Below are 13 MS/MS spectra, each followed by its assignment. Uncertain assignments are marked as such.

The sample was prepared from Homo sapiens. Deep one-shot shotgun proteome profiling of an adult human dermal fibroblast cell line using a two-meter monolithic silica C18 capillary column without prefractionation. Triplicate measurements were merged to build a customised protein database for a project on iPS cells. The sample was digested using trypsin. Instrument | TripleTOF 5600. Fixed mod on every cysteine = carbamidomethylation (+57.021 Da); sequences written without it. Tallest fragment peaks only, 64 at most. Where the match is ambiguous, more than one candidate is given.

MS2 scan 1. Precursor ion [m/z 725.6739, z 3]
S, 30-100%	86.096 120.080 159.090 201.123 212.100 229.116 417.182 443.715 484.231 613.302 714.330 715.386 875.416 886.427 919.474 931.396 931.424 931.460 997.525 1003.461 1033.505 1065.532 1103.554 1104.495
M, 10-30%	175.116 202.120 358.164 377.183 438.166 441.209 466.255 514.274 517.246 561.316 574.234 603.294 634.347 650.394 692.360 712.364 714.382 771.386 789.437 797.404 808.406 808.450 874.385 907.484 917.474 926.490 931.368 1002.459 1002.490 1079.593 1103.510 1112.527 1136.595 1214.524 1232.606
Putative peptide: DIEDTLSGIQTAGCGSTFFR
Confidence: 90%
Mass error: +2.2 ppm
Bond coverage: 8 of 19
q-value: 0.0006
Protein match: Calcium uptake protein 2, mitochondrial (MICU2, Q8IYU8)
Assignments: 86.096 is immonium L/I, 120.080 is immonium F, 175.116 is y1, 201.123 is a2, 229.116 is b2, 358.164 is b3, 574.234 is b5, 874.385 is y7, 931.396 is y8, 1002.459 is y9, 1103.510 is y10, 1214.524 is y11-NH3

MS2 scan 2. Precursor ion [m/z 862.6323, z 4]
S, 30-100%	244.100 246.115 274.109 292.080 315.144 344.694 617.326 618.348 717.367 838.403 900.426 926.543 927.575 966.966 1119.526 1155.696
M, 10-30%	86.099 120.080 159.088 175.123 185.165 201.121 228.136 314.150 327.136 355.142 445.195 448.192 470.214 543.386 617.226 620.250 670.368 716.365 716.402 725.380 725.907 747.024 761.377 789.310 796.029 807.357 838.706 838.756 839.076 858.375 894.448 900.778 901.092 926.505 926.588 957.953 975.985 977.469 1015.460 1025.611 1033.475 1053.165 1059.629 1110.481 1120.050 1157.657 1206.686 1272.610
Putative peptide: MCINTEWGAFGDDGSLEDIRTEFDREIDR
Confidence: 90%
Mass error: -4.1 ppm
Bond coverage: 10 of 28
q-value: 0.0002
Protein match: Hexokinase-1 (HK1, P19367)
Assignments: 86.099 is immonium L/I, 120.080 is immonium F, 175.123 is y1, 292.080 is b2, 344.694 is y5++, 445.195 is internal SLED, 620.250 is b5, 670.368 is y5-H2O, 716.365 is y11-H2O++, 725.380 is y11++, 838.403 is y22+++, 858.375 is precursor-NH3++++, 900.426 is y23+++, 966.966 is y16-H2O++, 975.985 is y16++, 1033.475 is y17++, 1119.526 is y19++

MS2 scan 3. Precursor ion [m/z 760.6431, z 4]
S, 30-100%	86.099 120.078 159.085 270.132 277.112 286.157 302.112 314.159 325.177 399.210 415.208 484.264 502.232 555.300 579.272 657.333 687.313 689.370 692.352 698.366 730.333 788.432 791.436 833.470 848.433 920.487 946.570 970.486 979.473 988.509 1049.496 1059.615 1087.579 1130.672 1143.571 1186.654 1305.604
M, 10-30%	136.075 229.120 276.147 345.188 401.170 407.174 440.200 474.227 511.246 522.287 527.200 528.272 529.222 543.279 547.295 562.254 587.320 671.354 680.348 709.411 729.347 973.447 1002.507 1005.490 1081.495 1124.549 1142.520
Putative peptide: TPVLSAEASTGETPNLGEVVVAEVGWDALK
Confidence: 60%
Assignments: 86.099 is immonium L/I, 345.188 is y6++, 671.354 is y6-H2O, 689.370 is y6, 698.366 is b7, 788.432 is y7, 970.486 is y9-H2O, 988.509 is y9, 1087.579 is y10, 1143.571 is b12, 1186.654 is y11

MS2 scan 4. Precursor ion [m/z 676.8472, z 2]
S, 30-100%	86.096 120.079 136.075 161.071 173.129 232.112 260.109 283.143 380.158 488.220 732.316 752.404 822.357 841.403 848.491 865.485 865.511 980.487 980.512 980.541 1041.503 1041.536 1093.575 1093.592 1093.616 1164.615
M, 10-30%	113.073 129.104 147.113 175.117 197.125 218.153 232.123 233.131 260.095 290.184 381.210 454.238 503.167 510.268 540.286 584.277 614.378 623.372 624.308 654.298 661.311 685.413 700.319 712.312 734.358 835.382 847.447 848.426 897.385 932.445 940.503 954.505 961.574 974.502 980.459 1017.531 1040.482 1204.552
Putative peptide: QMEVVTKGTGFR
Confidence: 75%
Assignments: 120.079 is immonium F, 175.117 is y1, 232.112 is a2, 260.109 is b2, 488.220 is b4, 865.485 is y8, 974.502 is b9, 1093.592 is y10

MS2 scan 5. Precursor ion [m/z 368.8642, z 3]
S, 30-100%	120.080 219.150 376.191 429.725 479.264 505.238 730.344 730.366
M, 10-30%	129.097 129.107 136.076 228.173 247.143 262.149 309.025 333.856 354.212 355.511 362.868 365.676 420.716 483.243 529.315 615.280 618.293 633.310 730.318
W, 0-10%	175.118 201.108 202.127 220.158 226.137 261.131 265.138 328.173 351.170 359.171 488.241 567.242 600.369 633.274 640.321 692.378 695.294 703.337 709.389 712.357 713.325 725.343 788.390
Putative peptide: FVKPGAENSR
Confidence: 99%
Mass error: -1.4 ppm
Bond coverage: 8 of 9
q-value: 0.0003
Protein match: Sterol carrier protein 2 (SCP2, P22307)
Assignments: 120.080 is immonium F, 175.118 is y1, 219.150 is a2, 247.143 is b2, 262.149 is y2, 354.212 is internal KPGA, 359.171 is y3-NH3, 362.868 is precursor-H2O+++, 365.676 is y7++, 376.191 is y3, 420.716 is y8-H2O++, 429.725 is y8++, 479.264 is y9++, 505.238 is y4, 529.315 is b5, 615.280 is y6-H2O, 712.357 is b7-NH3, 713.325 is y7-NH3, 730.344 is y7

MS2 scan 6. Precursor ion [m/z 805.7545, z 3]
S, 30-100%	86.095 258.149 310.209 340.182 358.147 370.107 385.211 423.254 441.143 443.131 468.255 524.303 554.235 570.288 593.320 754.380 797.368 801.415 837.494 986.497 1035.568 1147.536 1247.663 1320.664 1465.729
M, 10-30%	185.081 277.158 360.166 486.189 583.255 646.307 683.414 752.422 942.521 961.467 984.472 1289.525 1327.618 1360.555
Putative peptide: VDLGIPLELWDEPSVEVTYLK
Confidence: 90%
Mass error: -8.4 ppm
Bond coverage: 6 of 20
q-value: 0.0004
Protein match: Protein canopy homolog 4 (CNPY4, Q8N129)
Assignments: 86.095 is immonium L/I, 385.211 is b4, 423.254 is y3, 524.303 is y4, 752.422 is y6, 754.380 is internal PLELWD, 1035.568 is y9, 1465.729 is y12

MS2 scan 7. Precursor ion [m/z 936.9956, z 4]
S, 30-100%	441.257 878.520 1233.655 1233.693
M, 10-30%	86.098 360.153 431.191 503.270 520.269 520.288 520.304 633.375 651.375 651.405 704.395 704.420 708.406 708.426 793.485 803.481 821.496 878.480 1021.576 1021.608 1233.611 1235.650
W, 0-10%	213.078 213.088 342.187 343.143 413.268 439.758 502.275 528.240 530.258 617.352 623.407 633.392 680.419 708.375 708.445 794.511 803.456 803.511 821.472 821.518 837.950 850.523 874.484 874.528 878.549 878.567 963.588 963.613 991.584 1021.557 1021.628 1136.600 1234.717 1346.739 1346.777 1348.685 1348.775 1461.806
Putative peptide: RGGAVPIGIGIGNADITEMQTISFIPDFAVAIPTFR
Confidence: 90%
Mass error: -4.7 ppm
Bond coverage: 17 of 35
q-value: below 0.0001
Protein match: Collagen alpha-3(VI) chain (COL6A3, P12111)
Assignments: 86.098 is immonium L/I, 213.088 is internal PD, 342.187 is b4, 360.153 is internal PDF, 431.191 is internal PDFA, 439.758 is b10++, 441.257 is b5, 502.275 is y4-H2O, 503.270 is y4-NH3, 520.288 is y4, 520.304 is b6-H2O, 530.258 is internal PDFAV, 617.352 is b14++, 633.375 is y5, 651.405 is b7, 680.419 is a8, 704.420 is y6, 708.406 is b8, 803.481 is y7, 821.496 is b9, 837.950 is b18-NH3++, 850.523 is a10, 874.528 is y8, 878.520 is b10, 1021.576 is y9, 1136.600 is y10, 1233.655 is y11, 1233.693 is b14, 1346.739 is y12, 1461.806 is b16

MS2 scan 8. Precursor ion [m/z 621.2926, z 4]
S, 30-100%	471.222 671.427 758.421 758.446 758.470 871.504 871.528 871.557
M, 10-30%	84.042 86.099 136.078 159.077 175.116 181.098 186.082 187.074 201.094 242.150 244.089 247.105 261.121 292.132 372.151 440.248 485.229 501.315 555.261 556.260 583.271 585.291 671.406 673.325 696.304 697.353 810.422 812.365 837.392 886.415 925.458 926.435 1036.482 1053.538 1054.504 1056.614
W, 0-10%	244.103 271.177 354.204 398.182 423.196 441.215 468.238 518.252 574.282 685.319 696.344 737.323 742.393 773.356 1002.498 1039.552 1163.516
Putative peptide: LQNDPQLEAEYQQLQEDHQR
Confidence: 90%
Mass error: -4.3 ppm
Bond coverage: 8 of 19
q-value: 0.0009
Protein match: Periplakin (PPL, O60437)
Assignments: 86.099 is immonium L/I, 136.078 is immonium Y, 175.116 is y1, 242.150 is b2, 471.222 is b4, 518.252 is y8-H2O++, 555.261 is y4, 696.344 is b6, 812.365 is y6, 837.392 is y13++, 925.458 is y7, 1036.482 is y8-NH3

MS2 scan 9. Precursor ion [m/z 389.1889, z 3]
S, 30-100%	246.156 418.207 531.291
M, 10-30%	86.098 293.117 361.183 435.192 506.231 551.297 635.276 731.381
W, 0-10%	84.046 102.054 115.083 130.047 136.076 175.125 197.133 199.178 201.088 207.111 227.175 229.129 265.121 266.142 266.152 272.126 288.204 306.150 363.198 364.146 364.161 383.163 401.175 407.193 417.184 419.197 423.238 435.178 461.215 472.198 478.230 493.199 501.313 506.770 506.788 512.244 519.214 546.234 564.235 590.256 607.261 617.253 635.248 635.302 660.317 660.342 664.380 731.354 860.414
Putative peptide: AAYEAELGDAR
Confidence: 99%
Mass error: +3.2 ppm
Bond coverage: 8 of 10
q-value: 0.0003
Protein match: Prelamin-A/C (LMNA, P02545)
Assignments: 84.046 is immonium E-H2O, 86.098 is immonium L/I, 102.054 is immonium E, 136.076 is immonium Y, 201.088 is internal EA, 229.129 is y2-NH3, 246.156 is y2, 265.121 is internal YE-CO, 266.152 is y5++, 293.117 is internal YE, 306.150 is b3, 361.183 is y3, 401.175 is y4-NH3, 417.184 is b4-H2O, 418.207 is y4, 435.192 is b4, 493.199 is internal YEAE, 506.231 is b5, 512.244 is y9++, 531.291 is y5, 617.253 is b6-H2O, 635.276 is b6, 660.342 is y6, 731.381 is y7, 860.414 is y8

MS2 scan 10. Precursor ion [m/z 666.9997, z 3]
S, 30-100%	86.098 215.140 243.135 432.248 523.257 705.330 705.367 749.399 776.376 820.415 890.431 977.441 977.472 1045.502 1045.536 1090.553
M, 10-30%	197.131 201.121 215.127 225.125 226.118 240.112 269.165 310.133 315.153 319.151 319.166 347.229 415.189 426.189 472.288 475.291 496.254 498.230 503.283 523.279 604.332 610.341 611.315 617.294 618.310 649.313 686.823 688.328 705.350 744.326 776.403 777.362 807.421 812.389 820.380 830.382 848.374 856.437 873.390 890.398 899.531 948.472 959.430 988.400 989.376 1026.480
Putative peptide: AQGGTVLPTEPQSEEQLSK
Confidence: 90%
Mass error: -6.6 ppm
Bond coverage: 8 of 18
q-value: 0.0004
Protein match: Golgin subfamily B member 1 (GOLGB1, Q14789)
Assignments: 86.098 is immonium L/I, 347.229 is y3, 415.189 is b5, 475.291 is y4, 496.254 is b6-H2O, 523.257 is y9++, 604.332 is y5, 686.823 is y12++, 807.421 is b9-H2O, 820.415 is y7, 948.472 is y8, 1045.502 is y9

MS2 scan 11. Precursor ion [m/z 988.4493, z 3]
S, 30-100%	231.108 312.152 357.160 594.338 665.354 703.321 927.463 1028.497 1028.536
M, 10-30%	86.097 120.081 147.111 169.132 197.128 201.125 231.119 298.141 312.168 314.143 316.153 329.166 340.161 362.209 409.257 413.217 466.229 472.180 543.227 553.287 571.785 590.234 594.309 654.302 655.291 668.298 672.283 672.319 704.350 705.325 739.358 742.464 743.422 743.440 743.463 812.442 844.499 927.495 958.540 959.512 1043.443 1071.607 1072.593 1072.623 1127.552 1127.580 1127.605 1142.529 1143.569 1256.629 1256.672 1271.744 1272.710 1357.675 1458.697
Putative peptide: DSLPVCPVDASGCFTTEVTDFAGQYVK
Confidence: 90%
Mass error: -3.5 ppm
Bond coverage: 12 of 26
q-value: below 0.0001
Protein match: Isoleucine--tRNA ligase, cytoplasmic (IARS1, P41252)
Assignments: 86.097 is immonium L/I, 120.081 is immonium F, 147.111 is y1, 298.141 is b3-H2O, 316.153 is b3, 357.160 is internal PVC, 553.287 is internal PVCPV, 594.338 is y5, 654.302 is b6-H2O, 665.354 is y6, 672.319 is b6, 812.442 is y7, 927.463 is y8, 1028.497 is y9, 1127.580 is y10, 1256.629 is y11, 1357.675 is y12, 1458.697 is y13

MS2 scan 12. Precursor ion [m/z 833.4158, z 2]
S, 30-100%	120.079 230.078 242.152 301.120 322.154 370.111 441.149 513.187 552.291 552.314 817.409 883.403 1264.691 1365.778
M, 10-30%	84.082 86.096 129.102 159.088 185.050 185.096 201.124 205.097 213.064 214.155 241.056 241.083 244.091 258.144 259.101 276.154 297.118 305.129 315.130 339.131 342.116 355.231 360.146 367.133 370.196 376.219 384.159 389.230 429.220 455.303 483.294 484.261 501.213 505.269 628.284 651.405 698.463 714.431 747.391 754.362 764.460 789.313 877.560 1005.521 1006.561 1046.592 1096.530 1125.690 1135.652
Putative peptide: DNATEEEILVYLEK
Confidence: 90%
Mass error: +1.5 ppm
Bond coverage: 8 of 13
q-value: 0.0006
Protein match: Prosaposin (PSAP, P07602)
Assignments: 84.082 is immonium K-NH3, 86.096 is immonium L/I, 129.102 is y1-H2O, 230.078 is b2, 258.144 is y2-H2O, 276.154 is y2, 301.120 is b3, 384.159 is b4-H2O, 505.269 is internal VYLE, 513.187 is b5-H2O, 552.314 is y4, 764.460 is y6, 877.560 is y7, 1096.530 is b10-H2O, 1135.652 is y9, 1264.691 is y10

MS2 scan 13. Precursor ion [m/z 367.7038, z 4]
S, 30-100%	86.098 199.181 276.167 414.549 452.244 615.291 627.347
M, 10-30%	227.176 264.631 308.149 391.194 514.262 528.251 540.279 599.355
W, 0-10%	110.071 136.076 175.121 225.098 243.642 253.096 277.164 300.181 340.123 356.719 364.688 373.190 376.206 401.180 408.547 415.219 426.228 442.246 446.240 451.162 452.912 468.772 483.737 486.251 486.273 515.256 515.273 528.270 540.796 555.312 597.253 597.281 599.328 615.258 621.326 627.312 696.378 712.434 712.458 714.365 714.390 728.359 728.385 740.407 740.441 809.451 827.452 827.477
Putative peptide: LIDREIISHDTR
Confidence: 99%
Mass error: +1.3 ppm
Bond coverage: 10 of 11
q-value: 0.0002
Protein match: NADH-cytochrome b5 reductase 3 (CYB5R3, P00387)
Assignments: 86.098 is immonium L/I, 110.071 is immonium H, 175.121 is y1, 199.181 is a2, 225.098 is internal SH, 227.176 is b2, 253.096 is internal HD, 264.631 is y4++, 276.167 is y2, 308.149 is y5++, 364.688 is y6++, 373.190 is y3-H2O, 376.206 is y9+++, 391.194 is y3, 401.180 is internal DRE, 414.549 is y10+++, 452.244 is y11+++, 514.262 is internal IDRE, 528.251 is y4, 597.281 is y5-H2O, 599.355 is a5, 615.291 is y5, 621.326 is y10++, 627.347 is b5, 728.359 is y6, 740.441 is b6